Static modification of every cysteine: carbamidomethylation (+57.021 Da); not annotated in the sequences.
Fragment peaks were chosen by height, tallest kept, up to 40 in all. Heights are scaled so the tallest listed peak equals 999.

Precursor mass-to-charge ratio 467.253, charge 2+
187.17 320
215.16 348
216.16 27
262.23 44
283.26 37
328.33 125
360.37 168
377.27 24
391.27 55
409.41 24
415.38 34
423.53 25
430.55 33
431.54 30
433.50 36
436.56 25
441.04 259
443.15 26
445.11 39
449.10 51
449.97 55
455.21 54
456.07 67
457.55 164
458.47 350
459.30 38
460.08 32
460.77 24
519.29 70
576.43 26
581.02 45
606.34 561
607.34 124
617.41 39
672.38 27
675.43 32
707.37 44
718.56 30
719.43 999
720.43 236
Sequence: TLISQESR
P(correct): 99%
Other contenders: none close
Modified residues: none
Formula: C38H68N12O15
Intensity explained: 73%
Observed mass: 932.491 Da
Peak assignments: 719.43 [y6+] | 606.34 [y5+] | 458.47 [prec-H2O++] | 215.16 [b2+] | 187.17 [a2+] | 720.43 [y6+ M+1] | 360.37 [y6++] | 328.33 [b3+] | 607.34 [y5+ M+1] | 519.29 [y4+] | 391.27 [y3+] | 262.23 [y2+] | 415.38 [b4+] | 672.38 [b6+]

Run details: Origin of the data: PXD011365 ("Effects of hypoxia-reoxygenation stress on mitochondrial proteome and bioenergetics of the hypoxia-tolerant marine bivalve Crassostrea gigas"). Sample species: Magallana gigas. Sample details: material: gill mitochondria; extract: phosphoprotein-enriched mitochondrial proteins. Digestion protease: trypsin. Fragment masses are of low resolution, good to about 0.5 m/z.